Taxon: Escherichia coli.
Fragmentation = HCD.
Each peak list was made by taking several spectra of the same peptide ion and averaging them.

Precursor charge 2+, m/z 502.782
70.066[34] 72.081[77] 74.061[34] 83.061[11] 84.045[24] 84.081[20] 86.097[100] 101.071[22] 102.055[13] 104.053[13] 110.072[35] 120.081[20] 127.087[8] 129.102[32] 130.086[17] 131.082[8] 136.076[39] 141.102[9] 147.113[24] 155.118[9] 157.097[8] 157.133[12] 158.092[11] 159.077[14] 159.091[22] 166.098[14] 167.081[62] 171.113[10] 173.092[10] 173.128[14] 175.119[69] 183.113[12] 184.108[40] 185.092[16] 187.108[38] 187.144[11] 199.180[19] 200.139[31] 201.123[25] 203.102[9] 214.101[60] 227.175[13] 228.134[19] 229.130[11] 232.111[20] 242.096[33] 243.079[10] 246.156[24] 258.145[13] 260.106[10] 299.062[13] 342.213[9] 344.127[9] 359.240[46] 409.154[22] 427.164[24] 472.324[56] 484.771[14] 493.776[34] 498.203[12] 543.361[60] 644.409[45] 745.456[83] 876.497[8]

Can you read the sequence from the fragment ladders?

Charge 2+ and m/z 502.782 put the neutral mass of the precursor at 1003.549 Da.

From a start of water plus a proton (19.018), the y ions read from the C-terminal end:
y1 175.119: +156.101 = R
y2 246.156: +71.037 = A
y3 359.240: +113.084 = L/I
y4 472.324: +113.084 = L/I
y5 543.361: +71.037 = A
y6 644.409: +101.048 = T
y7 745.456: +101.047 = T
y8 876.497: +131.041 = M
The gap from the last y ion to the whole peptide (MH+) is 128.06, which corresponds to Q

The peptide matched here is QMTTAIIAR; its mass is calculated as 1003.548 Da. These steps cannot tell L from I.

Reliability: secure
Identified fragments: 175.12 is y1, 246.16 is y2, 359.24 is y3, 472.32 is y4, 543.36 is y5, 644.41 is y6, 745.46 is y7, 876.50 is y8, 260.11 is b2, 158.09 is y1-NH3, 229.13 is y2-NH3, 342.21 is y3-NH3, 242.10 is b2-H2O, 243.08 is b2-NH3, 344.13 is b3-NH3, 101.07 is a1, 232.11 is a2, 493.78 is p-H2O 2+, 173.09 is int. TA, 185.09 is int. TT-H2O, 199.18 is int. II-CO, 203.10 is int. TT, 227.18 is int. II, 74.06 is immonium T, 84.05 is immonium Q-NH3, 86.10 is immonium L/I, 104.05 is immonium M